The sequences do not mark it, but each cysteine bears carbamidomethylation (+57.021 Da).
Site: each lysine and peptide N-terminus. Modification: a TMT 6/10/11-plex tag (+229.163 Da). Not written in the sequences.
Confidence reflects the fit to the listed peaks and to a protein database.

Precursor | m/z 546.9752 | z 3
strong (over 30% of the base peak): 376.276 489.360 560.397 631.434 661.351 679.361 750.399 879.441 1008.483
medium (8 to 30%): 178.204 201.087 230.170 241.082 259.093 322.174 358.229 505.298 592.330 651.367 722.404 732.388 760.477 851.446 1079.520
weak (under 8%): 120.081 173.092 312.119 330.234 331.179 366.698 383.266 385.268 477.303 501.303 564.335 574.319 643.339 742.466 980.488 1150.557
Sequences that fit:
#1 QFSSAEEAALK - 0.99
PTMs: only the fixed ones; Elemental formula: C67[13C]8H121N15[15N]2O23; Cleavages seen: 10 of 10; Protein match: Methylcrotonoyl-CoA carboxylase beta chain, mitochondrial (Mccc2, Q3ULD5); Location: 496-506
Peak identities:
376.276: y_1
879.441: b_6
489.360: y_2
750.399: b_5
560.397: y_3
679.361: b_4
661.351: b_4-H2O
1008.483: b_7
631.434: y_4
592.330: b_3
358.229: b_1
505.298: b_2
230.170: intact tag
722.404: a_5
732.388: b_5-H2O
259.093: internal EE
851.446: a_6
241.082: internal EE-H2O
201.087: internal AE
1079.520: b_8
651.367: a_4
760.477: y_5
980.488: a_7
120.081: immonium F
574.319: b_3-H2O
330.234: a_1
742.466: y_5-H2O
1150.557: b_9
173.092: internal AE-CO
477.303: a_2
564.335: a_3

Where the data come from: Organism of origin: Mus musculus. Protein digestion was performed with trypsin. Mass spectrometer: Orbitrap Fusion Lumos. Fragmentation method: HCD.